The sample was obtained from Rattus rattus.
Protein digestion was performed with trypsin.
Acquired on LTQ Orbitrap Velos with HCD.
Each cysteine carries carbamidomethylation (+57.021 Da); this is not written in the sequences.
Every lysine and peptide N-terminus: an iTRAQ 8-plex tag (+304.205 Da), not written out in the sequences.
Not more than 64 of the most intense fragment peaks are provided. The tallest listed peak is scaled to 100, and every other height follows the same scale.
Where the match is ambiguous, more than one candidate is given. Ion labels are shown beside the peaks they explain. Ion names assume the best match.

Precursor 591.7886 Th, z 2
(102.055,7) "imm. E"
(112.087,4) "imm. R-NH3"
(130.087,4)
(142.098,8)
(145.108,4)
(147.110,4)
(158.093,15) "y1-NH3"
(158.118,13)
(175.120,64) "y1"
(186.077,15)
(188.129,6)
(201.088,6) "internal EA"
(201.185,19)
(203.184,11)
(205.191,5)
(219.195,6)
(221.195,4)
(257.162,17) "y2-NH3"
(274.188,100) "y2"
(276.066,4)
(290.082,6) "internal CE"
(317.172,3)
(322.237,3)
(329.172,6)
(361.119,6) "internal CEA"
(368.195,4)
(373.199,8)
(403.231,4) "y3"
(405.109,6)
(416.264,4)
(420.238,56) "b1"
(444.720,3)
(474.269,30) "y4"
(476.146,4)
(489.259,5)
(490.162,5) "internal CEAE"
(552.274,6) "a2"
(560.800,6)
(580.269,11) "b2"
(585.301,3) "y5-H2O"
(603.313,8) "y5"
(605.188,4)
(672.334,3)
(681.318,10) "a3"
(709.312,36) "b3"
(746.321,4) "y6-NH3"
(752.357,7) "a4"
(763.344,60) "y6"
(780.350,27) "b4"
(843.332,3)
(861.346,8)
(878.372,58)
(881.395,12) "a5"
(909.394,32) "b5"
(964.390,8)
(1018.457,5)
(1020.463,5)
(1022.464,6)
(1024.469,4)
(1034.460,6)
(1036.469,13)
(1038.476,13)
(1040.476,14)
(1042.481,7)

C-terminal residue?
It is arginine (R).

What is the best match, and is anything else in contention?
DCEAEVR - 0.99